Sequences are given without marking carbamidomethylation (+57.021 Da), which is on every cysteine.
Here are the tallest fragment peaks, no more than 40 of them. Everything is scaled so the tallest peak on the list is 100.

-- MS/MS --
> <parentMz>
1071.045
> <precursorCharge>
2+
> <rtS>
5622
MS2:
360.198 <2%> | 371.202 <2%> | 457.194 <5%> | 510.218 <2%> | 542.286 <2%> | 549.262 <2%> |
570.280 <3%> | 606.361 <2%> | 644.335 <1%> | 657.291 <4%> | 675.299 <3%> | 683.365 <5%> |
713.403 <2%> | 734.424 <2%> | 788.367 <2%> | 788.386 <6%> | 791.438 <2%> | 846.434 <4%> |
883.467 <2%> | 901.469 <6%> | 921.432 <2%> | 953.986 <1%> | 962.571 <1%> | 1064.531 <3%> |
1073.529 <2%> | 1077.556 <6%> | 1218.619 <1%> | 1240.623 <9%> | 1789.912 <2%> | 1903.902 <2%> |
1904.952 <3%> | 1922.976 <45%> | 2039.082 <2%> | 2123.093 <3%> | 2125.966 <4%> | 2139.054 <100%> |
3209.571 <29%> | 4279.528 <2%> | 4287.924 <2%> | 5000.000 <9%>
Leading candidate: FAPETELIYDDIQQFAIK [fairly confident, 90%]
Molecular formula: C100H149N21O31
Theoretical neutral mass: 2140.0728 Da
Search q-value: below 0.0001
Precursor neutral mass: 2140.075 Da
Order not fixed by the main ion series: F1-A2, P3-E6, D10-I12, Q14-K18
Interpreted peaks: internal-PETE (457.194), internal-PETEL (570.280), y5 (606.361), b6-H2O (657.291), b6 (675.299), internal-PETELI (683.365), y6 (734.424), b7 (788.386), b8 (901.469), b9 (1064.531), y9 (1077.556), y10 (1240.623), y16-H2O (1904.952), y16 (1922.976)

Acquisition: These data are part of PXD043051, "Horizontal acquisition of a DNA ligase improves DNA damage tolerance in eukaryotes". This one is from Adineta vaga. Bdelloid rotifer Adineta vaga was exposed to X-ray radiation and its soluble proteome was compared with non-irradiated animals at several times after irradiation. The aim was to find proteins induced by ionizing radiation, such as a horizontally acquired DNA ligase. Sample conditions: material: whole animal soluble protein extract. The proteins underwent trypsin digestion. Measured on timsTOF Pro.